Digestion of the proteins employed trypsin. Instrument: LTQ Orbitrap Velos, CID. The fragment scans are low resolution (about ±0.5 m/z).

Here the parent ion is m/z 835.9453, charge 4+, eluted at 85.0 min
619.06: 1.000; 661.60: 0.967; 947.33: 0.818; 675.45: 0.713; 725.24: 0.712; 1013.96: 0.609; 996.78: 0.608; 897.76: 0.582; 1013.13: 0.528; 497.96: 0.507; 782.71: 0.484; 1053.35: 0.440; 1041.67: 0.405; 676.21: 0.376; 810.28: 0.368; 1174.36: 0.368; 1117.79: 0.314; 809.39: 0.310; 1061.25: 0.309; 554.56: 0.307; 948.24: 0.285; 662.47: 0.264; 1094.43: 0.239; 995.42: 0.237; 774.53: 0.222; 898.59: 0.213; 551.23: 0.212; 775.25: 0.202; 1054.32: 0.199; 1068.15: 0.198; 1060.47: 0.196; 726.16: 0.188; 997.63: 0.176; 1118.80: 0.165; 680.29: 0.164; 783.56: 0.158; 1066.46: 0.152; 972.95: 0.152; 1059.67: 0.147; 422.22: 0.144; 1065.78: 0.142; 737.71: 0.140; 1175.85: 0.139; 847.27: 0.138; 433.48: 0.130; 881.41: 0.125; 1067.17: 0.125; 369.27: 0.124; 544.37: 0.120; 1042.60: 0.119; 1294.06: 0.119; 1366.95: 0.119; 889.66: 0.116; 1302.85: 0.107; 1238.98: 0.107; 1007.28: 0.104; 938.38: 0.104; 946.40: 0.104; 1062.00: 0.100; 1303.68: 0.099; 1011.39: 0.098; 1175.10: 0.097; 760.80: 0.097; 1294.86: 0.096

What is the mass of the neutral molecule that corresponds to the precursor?
3339.752 Da, from (m/z − 1.00728) × 4.

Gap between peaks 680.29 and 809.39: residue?
For a gap of 129.10, the match is glutamate (E), with residue mass 129.04.

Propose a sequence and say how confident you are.
[+304.2054]-K[+304.2054]QELELVVTELEARVGEEEEC[+57.0215]SR
Probability: 99%

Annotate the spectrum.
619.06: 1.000 b(5)²⁺; 661.60: 0.967 y(11)²⁺; 947.33: 0.818 y(16)²⁺; 675.45: 0.713 b(6)²⁺; 725.24: 0.712 b(7)²⁺; 1013.96: 0.609 ?; 996.78: 0.608 y(17)²⁺; 897.76: 0.582 y(15)²⁺; 1013.13: 0.528 ?; 497.96: 0.507 b(3)²⁺; 782.71: 0.484 y(13)²⁺; 1053.35: 0.440 y(18)²⁺; 1041.67: 0.405 ?; 676.21: 0.376 ?; 810.28: 0.368 ?; 1174.36: 0.368 ?; 1117.79: 0.314 y(19)²⁺; 809.39: 0.310 y(6); 1061.25: 0.309 ?; 554.56: 0.307 b(4)²⁺; 948.24: 0.285 ?; 662.47: 0.264 ?; 1094.43: 0.239 y(9); 995.42: 0.237 y(8); 774.53: 0.222 b(8)²⁺; 898.59: 0.213 ?; 551.23: 0.212 y(4); 775.25: 0.202 ?; 1054.32: 0.199 ?; 1068.15: 0.198 ?; 1060.47: 0.196 ?; 726.16: 0.188 ?; 997.63: 0.176 ?; 1118.80: 0.165 ?; 680.29: 0.164 y(5); 783.56: 0.158 ?; 1066.46: 0.152 ?; 972.95: 0.152 ?; 1059.67: 0.147 ?; 422.22: 0.144 y(3); 1065.78: 0.142 ?; 737.71: 0.140 b(1); 1175.85: 0.139 ?; 847.27: 0.138 y(14)²⁺; 433.48: 0.130 b(2)²⁺; 881.41: 0.125 ?; 1067.17: 0.125 ?; 369.27: 0.124 b(1)²⁺; 544.37: 0.120 ?; 1042.60: 0.119 ?; 1294.06: 0.119 ?; 1366.95: 0.119 ?; 889.66: 0.116 b(10)²⁺; 1302.85: 0.107 y(22)²⁺; 1238.98: 0.107 y(21)²⁺; 1007.28: 0.104 ?; 938.38: 0.104 y(7); 946.40: 0.104 b(11)²⁺; 1062.00: 0.100 ?; 1303.68: 0.099 ?; 1011.39: 0.098 ?; 1175.10: 0.097 ?; 760.80: 0.097 ?; 1294.86: 0.096 ?

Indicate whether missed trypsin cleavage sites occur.
The sequence shows 2: after K1 and R14.

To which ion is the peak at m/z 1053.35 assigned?
The signal at m/z 1053.35 is annotated y(18)²⁺: the last 18 residues (LVVTELEARVGEEEECSR), charge 2+.

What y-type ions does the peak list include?
y3, y4, y5, y6, y7, y8, y9, y11, y13, y14, y15, y16, y17, y18, y19, y21 and y22.

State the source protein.
Myosin heavy chain 14 (Myh14, A0A8I6A9A3, Rattus norvegicus), residues 979 to 1001.